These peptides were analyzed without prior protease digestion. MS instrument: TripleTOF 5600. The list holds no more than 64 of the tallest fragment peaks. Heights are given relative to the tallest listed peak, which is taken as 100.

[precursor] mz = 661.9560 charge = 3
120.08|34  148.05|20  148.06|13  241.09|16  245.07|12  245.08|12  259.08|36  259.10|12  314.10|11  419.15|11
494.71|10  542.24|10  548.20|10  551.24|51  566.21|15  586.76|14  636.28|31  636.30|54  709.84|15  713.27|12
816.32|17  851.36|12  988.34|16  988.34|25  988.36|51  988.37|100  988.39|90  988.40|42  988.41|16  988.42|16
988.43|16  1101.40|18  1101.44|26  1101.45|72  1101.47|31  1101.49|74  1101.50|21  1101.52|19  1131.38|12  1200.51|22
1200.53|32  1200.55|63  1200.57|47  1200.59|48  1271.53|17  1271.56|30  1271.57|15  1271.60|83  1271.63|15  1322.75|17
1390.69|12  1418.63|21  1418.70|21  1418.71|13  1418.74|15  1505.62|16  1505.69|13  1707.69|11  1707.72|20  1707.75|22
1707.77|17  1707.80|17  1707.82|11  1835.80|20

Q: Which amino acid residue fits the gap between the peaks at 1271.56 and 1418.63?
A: The gap equals 147.07 and corresponds to phenylalanine (F), which has a residue mass of 147.07.

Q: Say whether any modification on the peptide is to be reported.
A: Negative.

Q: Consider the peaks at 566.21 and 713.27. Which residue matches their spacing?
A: Observed difference: 147.06. Matching residue: phenylalanine (F). Residue mass: 147.07.

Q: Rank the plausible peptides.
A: HYRDEDGDLVAFSSDEE (almost certain)

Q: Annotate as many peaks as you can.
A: y1 (148.06), y5 (566.21), y6 (713.27), b6 (816.32), b8 (988.37), b9 (1101.45), b9++ (551.24), b10 (1200.53), b11 (1271.56), b11++ (636.28), b12 (1418.63), b12++ (709.84), b13 (1505.69), b15 (1707.72), y2-H2O (259.10), y5-H2O (548.20), internal-SSDE (419.15), F immonium (120.08)